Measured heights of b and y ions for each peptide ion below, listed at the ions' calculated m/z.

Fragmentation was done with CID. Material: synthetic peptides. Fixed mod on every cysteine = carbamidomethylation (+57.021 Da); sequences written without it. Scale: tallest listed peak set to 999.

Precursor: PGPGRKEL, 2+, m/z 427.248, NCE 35
- 155.081  70 (b2)
- 297.180  80 (b6²⁺)
- 350.211  999 (y6²⁺)
- 361.701  390 (b7²⁺)
- 378.722  360 (y7²⁺)
- 389.239  40 (y3)
- 465.257  30 (b5)
- 593.352  70 (b6)
- 602.362  40 (y5)
- 699.415  250 (y6)
- 756.436  150 (y7)

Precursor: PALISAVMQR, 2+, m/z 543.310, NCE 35
- 169.097  140 (b2)
- 175.119  20 (y1)
- 282.181  400 (b3)
- 303.178  70 (y2)
- 395.265  290 (b4)
- 434.218  200 (y3)
- 459.265  20 (y8²⁺)
- 482.297  120 (b5)
- 533.286  410 (y4)
- 553.334  50 (b6)
- 604.324  280 (y5)
- 652.403  130 (b7)
- 691.356  999 (y6)
- 783.443  50 (b8)
- 804.440  480 (y7)
- 911.502  50 (b9)
- 917.524  370 (y8)
- 988.561  50 (y9)

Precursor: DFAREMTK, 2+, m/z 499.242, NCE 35
- 147.113  20 (y1)
- 248.160  50 (y2)
- 263.103  30 (b2)
- 368.195  30 (y6²⁺)
- 379.201  80 (y3)
- 426.189  20 (b7²⁺)
- 441.729  999 (y7²⁺)
- 490.241  400 (b4)
- 508.244  20 (y4)
- 619.283  100 (b5)
- 664.345  30 (y5)
- 735.382  100 (y6)
- 750.324  160 (b6)
- 851.372  210 (b7)

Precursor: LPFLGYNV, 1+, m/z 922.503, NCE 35
- 358.213  140 (b3)
- 452.214  60 (y4)
- 471.297  220 (b4)
- 528.318  130 (b5)
- 565.298  160 (y5)
- 691.381  679 (b6)
- 712.366  200 (y6)
- 805.424  999 (b7)
- 809.419  210 (y7)

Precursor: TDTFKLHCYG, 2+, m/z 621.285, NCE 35
- 217.082  100 (b2)
- 239.103  90 (y2)
- 297.150  20 (b5²⁺)
- 318.130  70 (b3)
- 325.142  20 (y5²⁺)
- 389.189  30 (y6²⁺)
- 399.133  340 (y3)
- 422.222  40 (b7²⁺)
- 462.723  50 (y7²⁺)
- 465.198  50 (b4)
- 502.237  420 (b8²⁺)
- 513.247  999 (y8²⁺)
- 536.192  260 (y4)
- 570.761  210 (y9²⁺)
- 583.769  450 (b9²⁺)
- 593.293  180 (b5)
- 649.276  150 (y5)
- 706.377  160 (b6)
- 777.371  250 (y6)
- 843.436  519 (b7)
- 924.440  190 (y7)
- 1003.467  150 (b8)
- 1025.487  140 (y8)

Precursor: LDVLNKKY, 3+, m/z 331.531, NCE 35
- 182.081  20 (y1)
- 229.118  100 (b2)
- 382.737  450 (y6²⁺)
- 440.250  999 (y7²⁺)
- 441.271  400 (b4)
- 552.314  20 (y4)
- 665.398  10 (y5)

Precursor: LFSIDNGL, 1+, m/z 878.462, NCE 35
- 261.160  20 (b2)
- 303.166  20 (y3)
- 348.192  140 (b3)
- 418.193  490 (y4)
- 461.276  120 (b4)
- 531.277  490 (y5)
- 576.303  450 (b5)
- 618.309  999 (y6)
- 690.346  490 (b6)
- 747.367  659 (b7)
- 765.378  230 (y7)

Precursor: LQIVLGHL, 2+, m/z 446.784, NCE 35
- 242.150  599 (b2)
- 269.161  20 (y2)
- 326.182  130 (y3)
- 355.234  210 (b3)
- 381.237  130 (b7²⁺)
- 390.242  50 (y7²⁺)
- 439.266  210 (y4)
- 454.302  30 (b4)
- 538.335  380 (y5)
- 567.386  60 (b5)
- 651.419  999 (y6)
- 761.467  20 (b7)
- 779.477  20 (y7)

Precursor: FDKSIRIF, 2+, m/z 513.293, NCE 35
- 166.086  281 (y1)
- 263.103  156 (b2)
- 279.170  94 (y2)
- 374.211  187 (b6²⁺)
- 382.245  937 (y6²⁺)
- 391.198  187 (b3)
- 430.753  999 (b7²⁺)
- 435.271  219 (y3)
- 439.758  468 (y7²⁺)
- 478.230  62 (b4)
- 548.355  281 (y4)
- 635.388  937 (y5)
- 747.415  94 (b6)
- 763.482  219 (y6)
- 860.499  375 (b7)
- 878.509  94 (y7)

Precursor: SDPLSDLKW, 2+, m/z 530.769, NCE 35
- 203.066  30 (b2)
- 205.097  90 (y1)
- 333.192  30 (y2)
- 413.203  40 (b4)
- 428.724  20 (b8²⁺)
- 429.740  999 (y7²⁺)
- 446.276  30 (y3)
- 487.253  10 (y8²⁺)
- 500.235  30 (b5)
- 561.303  30 (y4)
- 615.262  10 (b6)
- 648.335  70 (y5)
- 728.346  60 (b7)
- 761.419  10 (y6)
- 856.441  130 (b8)
- 858.472  120 (y7)

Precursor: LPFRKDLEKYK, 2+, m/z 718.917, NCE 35
- 310.176  100 (y2)
- 340.703  10 (y5²⁺)
- 358.213  20 (b3)
- 398.216  10 (y6²⁺)
- 438.271  90 (y3)
- 462.263  10 (y7²⁺)
- 500.285  50 (b8²⁺)
- 514.314  50 (b4)
- 564.332  340 (b9²⁺)
- 567.314  40 (y4)
- 613.848  50 (y9²⁺)
- 642.409  100 (b5)
- 645.864  999 (b10²⁺)
- 662.375  120 (y10²⁺)
- 680.398  250 (y5)
- 757.436  350 (b6)
- 795.425  60 (y6)
- 870.520  90 (b7)
- 923.520  30 (y7)
- 999.562  380 (b8)
- 1127.657  370 (b9)
- 1226.689  20 (y9)
- 1290.720  50 (b10)

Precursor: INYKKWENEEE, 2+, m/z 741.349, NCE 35
- 228.134  70 (b2)
- 277.103  70 (y2)
- 391.198  116 (b3)
- 406.146  70 (y3)
- 417.237  23 (b6²⁺)
- 519.293  70 (b4)
- 520.189  116 (y4)
- 538.780  93 (b8²⁺)
- 546.254  93 (y8²⁺)
- 603.301  209 (b9²⁺)
- 627.786  163 (y9²⁺)
- 647.388  163 (b5)
- 649.231  163 (y5)
- 667.822  999 (b10²⁺)
- 684.807  418 (y10²⁺)
- 833.467  163 (b6)
- 835.310  163 (y6)
- 962.509  256 (b7)
- 963.405  349 (y7)
- 1076.552  139 (b8)
- 1091.500  186 (y8)
- 1205.595  139 (b9)
- 1254.564  139 (y9)
- 1334.638  46 (b10)

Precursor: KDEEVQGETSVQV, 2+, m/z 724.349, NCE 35
- 246.145  170 (y2)
- 345.213  40 (y3)
- 373.172  20 (b3)
- 432.245  50 (y4)
- 502.214  80 (b4)
- 533.293  190 (y5)
- 552.246  30 (b10²⁺)
- 601.283  599 (b5)
- 601.780  250 (b11²⁺)
- 662.336  40 (y6)
- 665.810  999 (b12²⁺)
- 729.341  80 (b6)
- 786.363  60 (b7)
- 847.416  350 (y8)
- 915.405  430 (b8)
- 946.484  90 (y9)
- 1016.453  220 (b9)
- 1075.527  20 (y10)
- 1103.485  140 (b10)
- 1202.554  849 (b11)
- 1204.569  10 (y11)